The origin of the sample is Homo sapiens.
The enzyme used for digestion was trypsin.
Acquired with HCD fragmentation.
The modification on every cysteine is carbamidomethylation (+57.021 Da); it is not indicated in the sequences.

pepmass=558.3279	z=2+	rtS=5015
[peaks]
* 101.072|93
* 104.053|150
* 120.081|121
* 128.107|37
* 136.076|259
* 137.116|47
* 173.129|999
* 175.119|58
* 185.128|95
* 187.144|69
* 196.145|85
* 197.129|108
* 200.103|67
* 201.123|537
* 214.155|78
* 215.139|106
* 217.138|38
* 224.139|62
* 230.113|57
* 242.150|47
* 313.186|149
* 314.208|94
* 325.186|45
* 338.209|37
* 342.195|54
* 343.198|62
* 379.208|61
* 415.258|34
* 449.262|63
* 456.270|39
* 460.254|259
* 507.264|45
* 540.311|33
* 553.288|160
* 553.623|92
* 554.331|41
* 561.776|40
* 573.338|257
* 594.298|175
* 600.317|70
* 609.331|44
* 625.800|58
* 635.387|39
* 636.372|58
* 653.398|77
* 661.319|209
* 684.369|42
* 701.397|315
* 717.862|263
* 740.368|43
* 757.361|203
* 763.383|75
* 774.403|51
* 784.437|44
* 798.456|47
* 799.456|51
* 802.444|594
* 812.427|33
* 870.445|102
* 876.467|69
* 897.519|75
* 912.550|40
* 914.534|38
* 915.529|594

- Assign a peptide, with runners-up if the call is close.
  ISITQIERR, 90%

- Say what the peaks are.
  y1+ +R (175.119), y3+ +ER (460.254), y4+ +I (573.338), y5+ +Q (701.397), y6+ +T (802.444), y7+ +I (915.529), b2+ +IS (201.123), b3+ +I (314.208), b4+ +T (415.258), y5-NH3+ (684.369), y5-H2O++ (342.195), y6-H2O+ (784.437), y7-H2O+ (897.519), y7-H2O++ (449.262), a2+ (173.129), int(IT-CO) (187.144), int(IT-H2O) (197.129), int(QI-CO) (214.155), int(IT) (215.139), int(TQ) (230.113), int(QI) (242.150), Q immonium (101.072)

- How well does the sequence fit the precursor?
  A theoretical m/z of 558.3302 puts the error at -4.1 ppm.

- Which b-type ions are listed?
  b2, b3 and b4.